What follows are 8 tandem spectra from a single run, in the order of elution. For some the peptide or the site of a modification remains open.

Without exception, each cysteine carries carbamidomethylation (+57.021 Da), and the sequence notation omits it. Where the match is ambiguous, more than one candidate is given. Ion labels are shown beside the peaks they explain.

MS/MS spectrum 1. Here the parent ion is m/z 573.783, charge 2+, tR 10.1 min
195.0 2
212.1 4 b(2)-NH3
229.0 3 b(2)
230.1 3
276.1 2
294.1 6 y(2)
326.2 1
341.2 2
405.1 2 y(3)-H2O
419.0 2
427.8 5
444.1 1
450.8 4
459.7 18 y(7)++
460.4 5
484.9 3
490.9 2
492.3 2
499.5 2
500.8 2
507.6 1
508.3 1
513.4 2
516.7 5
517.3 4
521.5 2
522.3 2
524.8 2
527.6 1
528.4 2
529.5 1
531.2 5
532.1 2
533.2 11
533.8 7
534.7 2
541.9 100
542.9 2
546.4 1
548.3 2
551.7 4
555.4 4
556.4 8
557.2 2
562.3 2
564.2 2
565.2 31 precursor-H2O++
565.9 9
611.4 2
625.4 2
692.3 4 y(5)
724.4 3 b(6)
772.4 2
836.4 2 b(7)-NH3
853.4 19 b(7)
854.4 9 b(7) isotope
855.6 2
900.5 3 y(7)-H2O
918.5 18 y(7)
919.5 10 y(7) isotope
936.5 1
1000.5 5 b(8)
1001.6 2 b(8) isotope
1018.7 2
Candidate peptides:
1. NNPERIEM(+15.99)K 0.98
PTMs: oxidation on M8; Matched intensity: 38%; Taxon: Staphylococcus aureus

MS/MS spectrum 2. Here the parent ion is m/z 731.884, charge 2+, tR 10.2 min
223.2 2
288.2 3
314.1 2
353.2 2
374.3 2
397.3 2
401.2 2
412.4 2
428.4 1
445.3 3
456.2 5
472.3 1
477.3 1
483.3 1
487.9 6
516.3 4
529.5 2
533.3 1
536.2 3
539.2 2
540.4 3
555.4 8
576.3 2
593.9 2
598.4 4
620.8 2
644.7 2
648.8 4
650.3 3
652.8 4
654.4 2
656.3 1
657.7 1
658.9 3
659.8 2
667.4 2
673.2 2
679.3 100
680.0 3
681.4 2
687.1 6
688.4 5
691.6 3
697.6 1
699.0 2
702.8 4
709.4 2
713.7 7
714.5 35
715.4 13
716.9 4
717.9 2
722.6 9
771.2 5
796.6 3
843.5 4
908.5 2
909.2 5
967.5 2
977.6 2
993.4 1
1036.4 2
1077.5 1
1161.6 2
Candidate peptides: not identified

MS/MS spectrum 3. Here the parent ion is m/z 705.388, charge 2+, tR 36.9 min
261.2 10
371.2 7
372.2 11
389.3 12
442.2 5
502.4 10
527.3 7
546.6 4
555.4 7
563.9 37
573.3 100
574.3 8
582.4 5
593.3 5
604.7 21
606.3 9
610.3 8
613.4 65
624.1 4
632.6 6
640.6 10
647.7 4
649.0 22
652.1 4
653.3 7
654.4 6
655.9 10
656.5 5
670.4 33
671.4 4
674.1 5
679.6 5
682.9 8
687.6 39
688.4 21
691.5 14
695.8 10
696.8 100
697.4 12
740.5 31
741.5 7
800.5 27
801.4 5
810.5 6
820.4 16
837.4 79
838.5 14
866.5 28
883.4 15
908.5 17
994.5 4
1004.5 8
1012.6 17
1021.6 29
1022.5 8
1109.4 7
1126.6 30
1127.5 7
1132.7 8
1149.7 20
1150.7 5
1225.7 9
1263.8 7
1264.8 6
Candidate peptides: not identified

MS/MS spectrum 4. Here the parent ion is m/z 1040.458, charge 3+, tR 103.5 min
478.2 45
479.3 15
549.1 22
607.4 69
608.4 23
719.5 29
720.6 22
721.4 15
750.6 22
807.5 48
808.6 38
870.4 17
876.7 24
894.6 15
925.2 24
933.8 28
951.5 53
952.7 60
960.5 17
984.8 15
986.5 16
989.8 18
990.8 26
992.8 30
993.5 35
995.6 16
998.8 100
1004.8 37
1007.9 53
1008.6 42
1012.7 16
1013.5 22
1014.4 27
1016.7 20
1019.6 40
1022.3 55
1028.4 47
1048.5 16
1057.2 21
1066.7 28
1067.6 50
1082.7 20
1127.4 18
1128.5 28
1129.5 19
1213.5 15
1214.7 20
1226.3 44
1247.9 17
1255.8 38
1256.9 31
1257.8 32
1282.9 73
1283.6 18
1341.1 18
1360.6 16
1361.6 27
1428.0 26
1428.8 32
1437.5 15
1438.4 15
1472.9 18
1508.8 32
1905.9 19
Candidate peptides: not identified

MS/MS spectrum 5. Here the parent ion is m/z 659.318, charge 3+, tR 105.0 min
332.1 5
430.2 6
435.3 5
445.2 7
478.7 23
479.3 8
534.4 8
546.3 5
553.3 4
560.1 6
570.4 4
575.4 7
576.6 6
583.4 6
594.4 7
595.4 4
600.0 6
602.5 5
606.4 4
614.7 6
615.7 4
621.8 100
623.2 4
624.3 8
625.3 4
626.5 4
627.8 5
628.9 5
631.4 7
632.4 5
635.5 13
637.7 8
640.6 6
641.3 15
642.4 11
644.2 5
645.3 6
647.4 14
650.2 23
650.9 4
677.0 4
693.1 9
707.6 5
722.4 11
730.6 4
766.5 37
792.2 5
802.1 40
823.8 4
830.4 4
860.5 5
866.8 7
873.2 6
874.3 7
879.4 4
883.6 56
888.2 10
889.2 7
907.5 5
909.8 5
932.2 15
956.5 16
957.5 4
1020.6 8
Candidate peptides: no confident match

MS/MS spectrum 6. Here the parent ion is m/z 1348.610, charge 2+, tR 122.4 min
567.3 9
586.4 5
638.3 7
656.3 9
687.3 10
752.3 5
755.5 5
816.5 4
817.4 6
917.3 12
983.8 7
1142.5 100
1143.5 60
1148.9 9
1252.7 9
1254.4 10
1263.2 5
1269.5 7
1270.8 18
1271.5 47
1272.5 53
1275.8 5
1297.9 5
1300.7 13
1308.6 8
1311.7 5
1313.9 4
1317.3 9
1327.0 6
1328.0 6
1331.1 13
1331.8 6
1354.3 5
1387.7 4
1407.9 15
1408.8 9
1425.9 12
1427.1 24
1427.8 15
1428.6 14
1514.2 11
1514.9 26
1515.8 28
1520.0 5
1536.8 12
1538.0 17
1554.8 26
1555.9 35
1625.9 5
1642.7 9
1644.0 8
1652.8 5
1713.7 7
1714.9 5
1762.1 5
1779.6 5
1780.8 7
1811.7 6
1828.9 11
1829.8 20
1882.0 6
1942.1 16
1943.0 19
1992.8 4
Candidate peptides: unknown

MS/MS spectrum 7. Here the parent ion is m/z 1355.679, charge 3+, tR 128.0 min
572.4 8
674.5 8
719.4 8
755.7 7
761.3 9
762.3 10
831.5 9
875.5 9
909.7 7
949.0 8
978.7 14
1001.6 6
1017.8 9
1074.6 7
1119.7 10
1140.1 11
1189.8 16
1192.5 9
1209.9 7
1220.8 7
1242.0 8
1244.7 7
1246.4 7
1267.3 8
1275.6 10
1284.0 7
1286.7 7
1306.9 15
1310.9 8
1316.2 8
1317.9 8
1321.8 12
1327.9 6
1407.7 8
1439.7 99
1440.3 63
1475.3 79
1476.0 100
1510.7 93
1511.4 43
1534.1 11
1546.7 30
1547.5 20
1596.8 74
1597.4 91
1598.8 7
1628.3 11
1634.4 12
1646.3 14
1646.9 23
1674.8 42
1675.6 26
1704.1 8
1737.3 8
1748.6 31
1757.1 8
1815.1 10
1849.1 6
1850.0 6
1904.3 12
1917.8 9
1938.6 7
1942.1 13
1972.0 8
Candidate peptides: unknown

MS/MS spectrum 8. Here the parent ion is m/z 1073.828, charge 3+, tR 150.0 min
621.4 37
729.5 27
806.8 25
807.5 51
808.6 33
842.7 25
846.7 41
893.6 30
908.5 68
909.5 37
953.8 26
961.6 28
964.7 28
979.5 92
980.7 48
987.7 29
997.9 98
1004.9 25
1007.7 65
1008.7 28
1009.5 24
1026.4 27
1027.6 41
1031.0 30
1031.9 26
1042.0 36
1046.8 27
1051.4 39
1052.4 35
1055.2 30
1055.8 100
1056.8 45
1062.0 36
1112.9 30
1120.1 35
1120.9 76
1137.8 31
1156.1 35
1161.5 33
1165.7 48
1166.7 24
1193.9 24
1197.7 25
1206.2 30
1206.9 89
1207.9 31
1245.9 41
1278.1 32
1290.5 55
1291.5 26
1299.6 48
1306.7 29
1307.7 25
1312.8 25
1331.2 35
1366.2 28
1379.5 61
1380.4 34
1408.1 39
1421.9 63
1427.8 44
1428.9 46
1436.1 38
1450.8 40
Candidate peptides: none found

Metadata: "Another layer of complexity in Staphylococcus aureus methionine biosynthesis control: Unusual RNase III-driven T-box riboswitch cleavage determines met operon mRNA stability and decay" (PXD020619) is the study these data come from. Biological source: Staphylococcus aureus subsp. aureus str. Newman. The sample: strain: Newman; material: cells; medium: chemically defined medium without methionine; treatment: methionine addition after methionine deprivation; dose: 10 mM methionine; time: 60 min after methionine addition; method: Orbitrap Elite, label-free. Proteins were cut into peptides with trypsin. Dissociation method: CID. Expect fragment mass errors of up to 0.5 m/z.